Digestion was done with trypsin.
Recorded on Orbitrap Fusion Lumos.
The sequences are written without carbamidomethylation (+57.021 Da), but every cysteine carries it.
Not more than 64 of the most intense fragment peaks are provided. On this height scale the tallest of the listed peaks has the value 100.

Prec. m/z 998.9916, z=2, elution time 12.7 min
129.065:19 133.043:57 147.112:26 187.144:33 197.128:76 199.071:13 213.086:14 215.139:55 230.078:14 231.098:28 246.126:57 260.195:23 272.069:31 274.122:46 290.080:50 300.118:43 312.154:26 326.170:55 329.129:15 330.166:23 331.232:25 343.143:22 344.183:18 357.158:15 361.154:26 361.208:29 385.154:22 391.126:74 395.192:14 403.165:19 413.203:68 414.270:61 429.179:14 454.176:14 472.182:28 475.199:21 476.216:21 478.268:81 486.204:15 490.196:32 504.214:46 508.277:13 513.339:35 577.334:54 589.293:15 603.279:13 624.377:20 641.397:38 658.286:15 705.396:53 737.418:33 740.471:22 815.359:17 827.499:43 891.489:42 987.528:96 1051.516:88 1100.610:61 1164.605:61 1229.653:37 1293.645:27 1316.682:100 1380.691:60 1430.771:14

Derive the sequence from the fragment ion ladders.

Converting the precursor at m/z 998.9916 (2+) to neutral mass gives 1995.969 Da.

y fragments, read from the C-terminus, starting with one water and one proton (19.018):
y1 147.112: +128.094 = K
y2 260.195: +113.083 = L/I
y3 331.232: +71.037 = A
y4 478.268: +147.036 = M(+15.99)
y5 577.334: +99.066 = V
y6 705.396: +128.062 = Q
y? 891.489: +186.093 = a gap that could be W, or S + V
y? 1051.516: +160.027 = C(+57.02)
y? 1164.605: +113.089 = L/I
y? 1293.645: +129.040 = E
y? 1380.691: +87.046 = S
What remains between the final y ion and the whole peptide (MH+)? 616.28 = a gap, not read here

We read the b series from the N-terminus, starting from a proton (1.007):
b2 215.139: +214.132 = a gap that could be L/I + T
b3 344.183: +129.044 = E
b4 504.214: +160.031 = C(+57.02)

b 504.214 plus y 1380.691 differs from the neutral mass plus two protons by 113.08 = L/I

Putting the steps together: (214.132 Da)ECLSELC(186.093 Da)QVM(+15.99)ALK. This is not a full sequence. Any L could be I.

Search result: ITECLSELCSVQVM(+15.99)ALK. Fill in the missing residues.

Gap 214.132 -> IT (214.132)
Gap 186.093 -> SV (186.100)
Total: 1995.968 Da calculated, 1995.969 Da from the precursor.

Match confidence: 99%
Ions assigned:
147.112: y1
260.195: y2
331.232: y3
478.268: y4
577.334: y5
705.396: y6
891.489: y8
1051.516: y9
1164.605: y10
1293.645: y11
1380.691: y12
215.139: b2
344.183: b3
504.214: b4
414.270: y4-CH4SO
513.339: y5-CH4SO
641.397: y6-CH4SO
827.499: y8-CH4SO
987.528: y9-CH4SO
1100.610: y10-CH4SO
1229.653: y11-CH4SO
1316.682: y12-CH4SO
197.128: b2-H2O
326.170: b3-H2O
486.204: b4-H2O
815.359: b7-H2O
187.144: a2
476.216: a4
312.154: int(LSE-H2O)
330.166: int(LSE)
343.143: int(CLS-H2O)
361.154: int(CLS)
385.154: int(ECL-H2O)
391.126: int(TEC)
403.165: int(ECL)
475.199: int(CSVQ)
490.196: int(ECLS)
133.043: immonium C(cam)